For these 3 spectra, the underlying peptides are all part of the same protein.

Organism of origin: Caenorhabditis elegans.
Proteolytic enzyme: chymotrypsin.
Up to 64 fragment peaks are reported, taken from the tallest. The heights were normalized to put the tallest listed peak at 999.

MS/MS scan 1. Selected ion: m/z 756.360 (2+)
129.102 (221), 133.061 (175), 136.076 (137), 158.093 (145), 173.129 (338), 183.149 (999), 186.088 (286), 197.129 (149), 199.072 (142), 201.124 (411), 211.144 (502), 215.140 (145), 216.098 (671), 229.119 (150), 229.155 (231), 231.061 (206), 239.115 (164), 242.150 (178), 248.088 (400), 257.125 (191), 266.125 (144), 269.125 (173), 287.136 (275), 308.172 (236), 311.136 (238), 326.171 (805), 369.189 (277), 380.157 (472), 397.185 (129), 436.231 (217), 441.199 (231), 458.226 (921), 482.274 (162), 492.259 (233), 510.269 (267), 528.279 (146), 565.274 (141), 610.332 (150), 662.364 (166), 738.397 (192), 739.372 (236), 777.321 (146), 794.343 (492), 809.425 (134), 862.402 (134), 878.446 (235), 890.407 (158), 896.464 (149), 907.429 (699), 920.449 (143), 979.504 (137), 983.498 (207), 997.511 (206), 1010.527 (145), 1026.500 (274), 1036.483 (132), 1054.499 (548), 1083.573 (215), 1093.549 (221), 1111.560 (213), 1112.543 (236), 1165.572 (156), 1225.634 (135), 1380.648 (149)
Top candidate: GLHQENDLFPIDN (prob. 99%)
Explained peaks: 133.061 = y1, 248.088 = y2, 458.226 = y4, 308.172 = b3, 436.231 = b4, 565.274 = b5, 794.343 = b7, 907.429 = b8, 1054.499 = b9, 231.061 = y2-NH3, 441.199 = y4-NH3, 777.321 = b7-NH3, 890.407 = b8-NH3, 1036.483 = b9-H2O, 1026.500 = a9, 326.171 = internal PID

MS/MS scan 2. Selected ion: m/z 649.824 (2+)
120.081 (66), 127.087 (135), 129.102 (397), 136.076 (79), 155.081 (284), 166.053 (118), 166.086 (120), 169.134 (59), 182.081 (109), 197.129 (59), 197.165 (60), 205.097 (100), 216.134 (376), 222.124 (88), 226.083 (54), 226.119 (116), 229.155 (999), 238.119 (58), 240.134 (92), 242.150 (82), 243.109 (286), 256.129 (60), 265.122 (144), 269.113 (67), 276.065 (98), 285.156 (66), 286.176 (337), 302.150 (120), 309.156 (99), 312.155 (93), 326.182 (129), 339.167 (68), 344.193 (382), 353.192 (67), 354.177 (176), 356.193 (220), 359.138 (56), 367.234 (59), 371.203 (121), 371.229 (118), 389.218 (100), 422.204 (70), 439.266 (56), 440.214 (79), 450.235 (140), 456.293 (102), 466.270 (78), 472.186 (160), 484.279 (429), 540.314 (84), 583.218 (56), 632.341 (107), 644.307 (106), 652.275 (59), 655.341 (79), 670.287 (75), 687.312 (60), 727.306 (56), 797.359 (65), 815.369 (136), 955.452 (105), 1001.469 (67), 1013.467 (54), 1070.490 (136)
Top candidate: SKQPVDC(+57.02)PTGPL (prob. 99%)
Explained peaks: 229.155 = y2, 286.176 = y3, 484.279 = y5, 644.307 = y6, 955.452 = y9, 216.134 = b2, 344.193 = b3, 540.314 = b5, 655.341 = b6, 815.369 = b7, 1013.467 = b9, 1070.490 = b10, 466.270 = y5-H2O, 326.182 = b3-H2O, 797.359 = b7-H2O, 127.087 = internal GP-CO, 155.081 = internal GP, 169.134 = internal PV-CO, 197.129 = internal PV, 226.119 = internal QP, 238.119 = internal PTG-H2O, 256.129 = internal PTG, 276.065 = internal DC(+57.02), 312.155 = internal PVD, 359.138 = internal C(+57.02)PT, 440.214 = internal QPVD, 472.186 = internal PVDC(+57.02), 670.287 = internal PVDC(+57.02)PT

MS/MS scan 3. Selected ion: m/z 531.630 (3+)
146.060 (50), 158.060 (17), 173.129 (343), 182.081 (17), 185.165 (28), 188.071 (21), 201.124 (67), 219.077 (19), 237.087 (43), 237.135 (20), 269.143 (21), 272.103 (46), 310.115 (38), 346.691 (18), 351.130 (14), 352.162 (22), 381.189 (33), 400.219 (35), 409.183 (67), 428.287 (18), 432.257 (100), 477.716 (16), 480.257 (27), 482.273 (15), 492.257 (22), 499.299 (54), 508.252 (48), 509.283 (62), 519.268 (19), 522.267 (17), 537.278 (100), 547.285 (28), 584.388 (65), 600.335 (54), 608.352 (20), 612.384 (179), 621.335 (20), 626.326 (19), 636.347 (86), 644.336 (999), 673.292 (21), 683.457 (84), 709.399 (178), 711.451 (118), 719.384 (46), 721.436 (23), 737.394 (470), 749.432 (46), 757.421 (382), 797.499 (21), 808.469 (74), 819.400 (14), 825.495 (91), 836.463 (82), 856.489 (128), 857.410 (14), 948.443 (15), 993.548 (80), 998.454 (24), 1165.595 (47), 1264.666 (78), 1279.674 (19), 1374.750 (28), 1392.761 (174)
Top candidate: SIKVGDHVIPDRSGL (prob. 99%)
Explained peaks: 432.257 = y4, 547.285 = y5, 644.336 = y6, 757.421 = y7, 856.489 = y8, 993.548 = y9, 1165.595 = y11, 1264.666 = y12, 1392.761 = y13, 201.124 = b2, 428.287 = b4, 600.335 = b6, 737.394 = b7, 836.463 = b8, 626.326 = y6-H2O, 1374.750 = y13-H2O, 719.384 = b7-H2O, 173.129 = a2, 709.399 = a7, 808.469 = a8, 237.135 = internal HV, 310.115 = internal GDH, 352.162 = internal DHV, 400.219 = internal KVGD, 409.183 = internal VGDH, 482.273 = internal IPDR

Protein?
Enoyl-[acyl-carrier-protein] reductase, mitochondrial (W09H1.5, O45903).

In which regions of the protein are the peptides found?
SIKVGDHVIPDRSGL (96-110), GLHQENDLFPIDN (117-129), SKQPVDCPTGPL (259-270).

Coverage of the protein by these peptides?
12% coverage, from 40 of 344 residues.